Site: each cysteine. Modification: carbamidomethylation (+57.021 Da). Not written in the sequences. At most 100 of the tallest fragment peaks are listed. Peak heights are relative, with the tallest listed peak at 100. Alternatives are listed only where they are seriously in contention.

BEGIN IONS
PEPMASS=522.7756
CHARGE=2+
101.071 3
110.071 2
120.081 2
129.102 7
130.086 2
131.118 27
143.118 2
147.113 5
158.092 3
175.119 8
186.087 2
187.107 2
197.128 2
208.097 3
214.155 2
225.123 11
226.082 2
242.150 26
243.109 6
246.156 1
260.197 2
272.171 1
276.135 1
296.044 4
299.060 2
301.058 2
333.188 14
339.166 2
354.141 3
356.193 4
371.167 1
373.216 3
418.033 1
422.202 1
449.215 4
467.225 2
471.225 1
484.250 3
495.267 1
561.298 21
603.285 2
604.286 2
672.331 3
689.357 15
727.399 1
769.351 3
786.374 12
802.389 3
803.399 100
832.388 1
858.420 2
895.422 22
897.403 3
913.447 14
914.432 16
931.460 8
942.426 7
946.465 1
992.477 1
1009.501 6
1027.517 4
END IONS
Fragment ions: {"Q immonium": 101.071, "y_1-NH3": 158.092, "y_1": 175.119, "a_2": 214.155, "b_2-NH3": 225.123, "b_2": 242.150, "internal QN": 243.109, "y_2": 246.156, "y_3": 333.188, "b_3-NH3": 339.166, "b_3": 356.193, "internal QNQ": 371.167, "b_4-NH3": 467.225, "b_4": 484.250, "y_5": 561.298, "y_6-NH3": 672.331, "y_6": 689.357, "y_7-NH3": 786.374, "y_7": 803.399, "y_8-H2O": 913.447, "y_8-NH3": 914.432, "y_8": 931.460}
Assignment: LQNQIDSAR (prob. 0.99)
Explained intensity: 66%; Precursor neutral mass: 1043.537 Da; Residues the ladder does not order: I5-D6

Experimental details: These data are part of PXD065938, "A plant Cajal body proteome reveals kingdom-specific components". The sample derives from Nicotiana benthamiana. Experimental condition: material: leaf nuclear fractions and isolated Cajal bodies; extract: fluorescence-activated sorted nuclei and particles, crosslink reversed; method: label-free, Orbitrap Exploris 480, top20 HCD; pooled peak list. enzyme=trypsin. Where isotope peaks gave a fragment's charge, it was converted to its singly charged m/z.